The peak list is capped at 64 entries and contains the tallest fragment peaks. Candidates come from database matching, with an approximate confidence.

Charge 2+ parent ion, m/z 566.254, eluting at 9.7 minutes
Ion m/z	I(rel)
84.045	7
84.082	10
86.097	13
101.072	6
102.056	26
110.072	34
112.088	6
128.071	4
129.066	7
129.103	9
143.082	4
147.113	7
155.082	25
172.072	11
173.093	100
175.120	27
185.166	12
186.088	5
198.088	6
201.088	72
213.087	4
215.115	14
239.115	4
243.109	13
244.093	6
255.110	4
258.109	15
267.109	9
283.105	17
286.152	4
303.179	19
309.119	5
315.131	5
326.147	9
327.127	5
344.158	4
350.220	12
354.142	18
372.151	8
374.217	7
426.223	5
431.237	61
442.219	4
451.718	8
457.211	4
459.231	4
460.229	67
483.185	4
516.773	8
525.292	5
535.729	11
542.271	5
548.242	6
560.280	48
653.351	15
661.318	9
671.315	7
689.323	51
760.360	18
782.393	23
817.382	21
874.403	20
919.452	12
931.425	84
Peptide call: AEGGGAEEGAGAR
Chance of being right: 99%
Elemental formula: C43H70N16O20
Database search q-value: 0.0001
Source protein: Cleavage and polyadenylation specificity factor subunit 1 (CPSF1, Q10570)
Position in protein: 913-925
Taxon: Homo sapiens
Measured neutral mass: 1130.493 Da
Fragment matches:
- 84.045: immonium E-H2O
- 101.072: internal GA-CO
- 102.056: immonium E
- 112.088: immonium R-NH3
- 129.066: internal GA
- 172.072: internal GGG
- 173.093: a2
- 175.120: y1
- 186.088: internal GGA
- 201.088: b2
- 243.109: internal GGGA
- 244.093: internal EGG
- 258.109: b3
- 286.152: y3-NH3
- 303.179: y3
- 315.131: b4
- 344.158: a5
- 354.142: b5-H2O
- 372.151: b5
- 374.217: y4
- 431.237: y5
- 457.211: y11-H2O^2+
- 542.271: y6-H2O
- 560.280: y6
- 671.315: y7-H2O
- 689.323: y7
- 760.360: y8
- 817.382: y9
- 874.403: y10
- 931.425: y11

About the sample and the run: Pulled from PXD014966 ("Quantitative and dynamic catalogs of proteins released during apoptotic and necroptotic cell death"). Organism(s): Homo sapiens. The study maps proteins released by human myeloid cells undergoing TNF-induced apoptosis or necroptosis using label-free proteomics in time-course experiments. These runs are total proteomes of cells treated with vehicle, a caspase inhibitor, or TNF plus a SMAC mimetic for 1 to 7 hours. The digestion used trypsin. Dissociation method: HCD.